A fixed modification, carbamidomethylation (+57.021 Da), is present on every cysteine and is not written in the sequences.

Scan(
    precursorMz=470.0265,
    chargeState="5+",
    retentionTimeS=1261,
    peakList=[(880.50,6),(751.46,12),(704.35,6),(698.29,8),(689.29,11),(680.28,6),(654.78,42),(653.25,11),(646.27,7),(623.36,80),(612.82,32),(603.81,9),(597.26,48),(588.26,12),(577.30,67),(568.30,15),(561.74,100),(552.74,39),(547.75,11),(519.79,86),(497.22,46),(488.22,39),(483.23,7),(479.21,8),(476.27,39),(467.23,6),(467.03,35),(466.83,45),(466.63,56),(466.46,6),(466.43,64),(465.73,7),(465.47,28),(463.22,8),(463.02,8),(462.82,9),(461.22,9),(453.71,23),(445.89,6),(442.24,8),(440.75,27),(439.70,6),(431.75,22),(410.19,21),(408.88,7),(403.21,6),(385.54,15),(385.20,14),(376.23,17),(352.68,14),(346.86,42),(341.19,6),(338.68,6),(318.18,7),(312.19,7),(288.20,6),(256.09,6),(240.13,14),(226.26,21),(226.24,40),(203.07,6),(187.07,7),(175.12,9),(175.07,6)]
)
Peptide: RSPEPHDSSEADSAEKPTHIR
Reliability: almost certain
Molecular formula: C96H152N32O37 | Theoretical neutral mass: 2345.0996 Da | Error: -1.5 ppm | Matched intensity: 83% | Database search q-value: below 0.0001 | Order not shown by the fragments: R1-P3, E4-H6, P17-H19
Fragment matches: 175.12 y1 | 288.20 y2 | 623.36 y5 | 312.19 y5(2+) | 751.46 y6 | 376.23 y6(2+) | 880.50 y7 | 440.75 y7(2+) | 476.27 y8(2+) | 519.79 y9(2+) | 346.86 y9(3+) | 577.30 y10(2+) | 385.20 y10(3+) | 612.82 y11(2+) | 408.88 y11(3+) | 341.19 b3 | 704.35 b6 | 352.68 b6(2+) | 410.19 b7(2+) | 453.71 b8(2+) | 497.22 b9(2+) | 561.74 b10(2+) | 597.26 b11(2+) | 654.78 b12(2+) | 698.29 b13(2+) | 431.75 y7-H2O(2+) | 568.30 y10-H2O(2+) | 603.81 y11-H2O(2+) | 488.22 b9-H2O(2+) | 552.74 b10-H2O(2+) | 588.26 b11-H2O(2+) | 689.29 b13-H2O(2+) | 466.43 p-H2O(5+) | 466.63 p-NH3(5+) | 175.07 internal SS | 187.07 internal AD | 203.07 internal DS | 653.25 internal PHDSSE | 385.54 y10(3+) isotope | 466.83 p-NH3(5+) isotope | 467.03 p-NH3(5+) 2nd isotope | 467.23 p-NH3(5+) 3rd isotope

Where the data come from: The sample was prepared from Arabidopsis thaliana. Recorded for this sample: strain: Col-0; genotype: wild type; material: shoot; treatment: abscisic acid (ABA); dose: 50 µM; time: 90 min; extract: phosphopeptide enrichment (HAMMOC). The digest was prepared with trypsin. Acquisition details: instrument Q Exactive, fragmentation HCD.